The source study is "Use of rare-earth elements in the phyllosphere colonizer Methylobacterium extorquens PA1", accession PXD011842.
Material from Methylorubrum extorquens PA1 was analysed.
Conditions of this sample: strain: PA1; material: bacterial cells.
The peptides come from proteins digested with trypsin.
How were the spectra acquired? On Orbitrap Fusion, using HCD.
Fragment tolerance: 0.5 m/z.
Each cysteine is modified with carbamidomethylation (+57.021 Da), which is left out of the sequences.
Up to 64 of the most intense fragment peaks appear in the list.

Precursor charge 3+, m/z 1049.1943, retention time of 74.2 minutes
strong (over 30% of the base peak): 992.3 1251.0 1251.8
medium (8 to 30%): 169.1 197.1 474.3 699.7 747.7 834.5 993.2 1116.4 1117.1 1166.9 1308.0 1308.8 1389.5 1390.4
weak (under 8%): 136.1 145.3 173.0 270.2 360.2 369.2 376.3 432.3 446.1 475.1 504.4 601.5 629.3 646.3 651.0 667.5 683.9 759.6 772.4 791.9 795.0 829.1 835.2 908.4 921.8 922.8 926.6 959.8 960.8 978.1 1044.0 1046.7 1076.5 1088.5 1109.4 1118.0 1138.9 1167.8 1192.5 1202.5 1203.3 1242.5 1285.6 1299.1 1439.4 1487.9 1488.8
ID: TAPVYNPATGEETGAVALASRDEVEAAVASAK
Chance of being right: 90%
Runners-up: n/a
Mods: none
Formula: C134H217N37O50
Calculated mass: 3144.5575 Da
Mass error: +1.1 ppm
Bond coverage: 8 of 31
Measured neutral mass: 3144.561 Da
Labelled peaks:
ion	m/z
immonium Y	136.1
b2	173.0
b3	270.2
b4	369.2
y4	376.3
b6-17	629.3
b6	646.3
y26^3	834.5
y30^3	992.3
y23^2	1116.4
y24^2	1166.9
y26^2	1251.0
y27^2	1308.0
y28^2	1389.5